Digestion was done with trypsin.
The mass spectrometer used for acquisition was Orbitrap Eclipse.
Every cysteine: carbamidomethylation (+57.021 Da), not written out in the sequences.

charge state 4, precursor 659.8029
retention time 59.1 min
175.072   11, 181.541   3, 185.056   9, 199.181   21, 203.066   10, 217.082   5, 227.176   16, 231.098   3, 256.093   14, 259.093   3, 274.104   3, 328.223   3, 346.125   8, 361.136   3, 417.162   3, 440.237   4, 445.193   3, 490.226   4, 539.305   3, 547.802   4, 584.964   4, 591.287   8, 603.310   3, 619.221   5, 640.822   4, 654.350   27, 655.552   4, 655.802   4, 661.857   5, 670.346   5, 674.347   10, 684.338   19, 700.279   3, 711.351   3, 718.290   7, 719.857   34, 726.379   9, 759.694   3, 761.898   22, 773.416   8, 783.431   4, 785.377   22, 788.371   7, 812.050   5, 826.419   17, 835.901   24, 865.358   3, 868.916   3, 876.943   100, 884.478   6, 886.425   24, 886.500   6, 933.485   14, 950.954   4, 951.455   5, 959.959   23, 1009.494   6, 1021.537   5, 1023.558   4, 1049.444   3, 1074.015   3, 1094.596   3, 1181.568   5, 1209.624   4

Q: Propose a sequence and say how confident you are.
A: DSASEEVFTTMASVCHTLMVQHR [high, 99%]

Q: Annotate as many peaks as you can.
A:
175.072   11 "a2", 181.541   3 "none", 185.056   9 "b2-H2O", 199.181   21 "none", 203.066   10 "b2", 217.082   5 "int(SE)", 227.176   16 "none", 231.098   3 "int(EE-CO)", 256.093   14 "b3-H2O", 259.093   3 "int(EE)", 274.104   3 "b3", 328.223   3 "none", 346.125   8 "int(SEE)", 361.136   3 "b4", 417.162   3 "int(ASEE)", 440.237   4 "y3", 445.193   3 "int(SEEV)", 490.226   4 "none", 539.305   3 "y4", 547.802   4 "none", 584.964   4 "none", 591.287   8 "y9++", 603.310   3 "none", 619.221   5 "b6", 640.822   4 "y10++", 654.350   27 "none", 655.552   4 "p-NH3++++", 655.802   4 "p-NH3++++ isotope", 661.857   5 "none", 670.346   5 "y5", 674.347   10 "none", 684.338   19 "y11++", 700.279   3 "b7-H2O", 711.351   3 "y12-NH3++", 718.290   7 "b7", 719.857   34 "y12++", 726.379   9 "none", 759.694   3 "none", 761.898   22 "none", 773.416   8 "none", 783.431   4 "y6", 785.377   22 "y13++", 788.371   7 "y20+++", 812.050   5 "y21+++", 826.419   17 "none", 835.901   24 "y14++", 865.358   3 "b8", 868.916   3 "none", 876.943   100 "none", 884.478   6 "y7", 886.425   24 "y15++", 886.500   6 "none", 933.485   14 "none", 950.954   4 "y16-H2O++", 951.455   5 "y16-H2O++ isotope", 959.959   23 "y16++", 1009.494   6 "y17++", 1021.537   5 "y8", 1023.558   4 "none", 1049.444   3 "b19++", 1074.015   3 "y18++", 1094.596   3 "none", 1181.568   5 "y9", 1209.624   4 "none"

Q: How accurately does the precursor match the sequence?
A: theoretical_mz=659.8030; error=-0.2 ppm.